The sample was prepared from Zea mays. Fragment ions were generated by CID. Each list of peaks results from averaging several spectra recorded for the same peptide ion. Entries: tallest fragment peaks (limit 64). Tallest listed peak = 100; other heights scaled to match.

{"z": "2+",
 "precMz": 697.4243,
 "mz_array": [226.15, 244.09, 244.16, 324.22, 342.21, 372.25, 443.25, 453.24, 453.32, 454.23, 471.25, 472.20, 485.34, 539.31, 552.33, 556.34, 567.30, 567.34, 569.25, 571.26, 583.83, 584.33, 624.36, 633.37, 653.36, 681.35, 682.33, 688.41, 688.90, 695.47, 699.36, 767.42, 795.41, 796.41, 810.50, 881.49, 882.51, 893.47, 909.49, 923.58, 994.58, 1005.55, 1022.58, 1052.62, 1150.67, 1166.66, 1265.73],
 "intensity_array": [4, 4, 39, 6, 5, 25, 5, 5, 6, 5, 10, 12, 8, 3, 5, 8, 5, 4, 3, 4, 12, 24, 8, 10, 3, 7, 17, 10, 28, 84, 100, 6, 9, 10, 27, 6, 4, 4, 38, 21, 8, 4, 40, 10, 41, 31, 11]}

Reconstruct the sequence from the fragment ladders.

Precursor m/z 697.4243, charge 2+, neutral mass 1392.834 Da.

y series read C-terminus first; origin at water plus a proton (19.018):
y2 244.16: +225.14 = a gap that fits K + P (order open)
y3 372.25: +128.09 = K
y4 485.34: +113.09 = L/I
y6 695.47: +210.13 = a gap that fits L/I + P (order open)
y7 810.50: +115.03 = D
y8 923.58: +113.08 = L/I
y9 1052.62: +129.04 = E
y10 1166.66: +114.04 = N
y11 1265.73: +99.07 = V
End of the y ladder to MH+: 128.11 = K

b ladder, read from the N-terminal end, beginning with a proton (1.007):
b? 342.21: +341.20 = an unassigned stretch
b? 471.25: +129.04 = E
b? 584.33: +113.08 = L/I
b? 699.36: +115.03 = D
b? 796.41: +97.05 = P
b? 909.49: +113.08 = L/I
b? 1022.58: +113.09 = L/I
b? 1150.67: +128.09 = K
What is left from the last b ion to MH+ less water: 225.16 = a gap that fits K + P (order open)

Combined: KVNELDPLLK(225.14 Da). These steps give only the mass of each gap. Read L as L or I.

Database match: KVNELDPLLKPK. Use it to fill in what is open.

225.14: PK, 225.148 by calculation
Calculated mass 1392.834 Da; observed 1392.834 Da.

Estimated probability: 99%
Ions assigned: 244.16 -> y2, 372.25 -> y3, 485.34 -> y4, 695.47 -> y6, 810.50 -> y7, 923.58 -> y8, 1052.62 -> y9, 1166.66 -> y10, 583.83 -> y10²⁺, 1265.73 -> y11, 633.37 -> y11²⁺, 342.21 -> b3, 471.25 -> b4, 584.33 -> b5, 699.36 -> b6, 796.41 -> b7, 909.49 -> b8, 1022.58 -> b9, 1150.67 -> b10, 624.36 -> b11²⁺, 226.15 -> y2-H2O, 453.24 -> b4-H2O, 454.23 -> b4-NH3, 567.30 -> b5-NH3, 681.35 -> b6-H2O, 682.33 -> b6-NH3, 1005.55 -> b9-NH3, 443.25 -> a4, 556.34 -> a5, 881.49 -> a8, 994.58 -> a9, 688.41 -> precursor-H2O²⁺, 688.90 -> precursor-NH3²⁺, 244.09 -> int(NE), 324.22 -> int(PLL), 472.20 -> int(NELD), 882.51 -> a8 isotope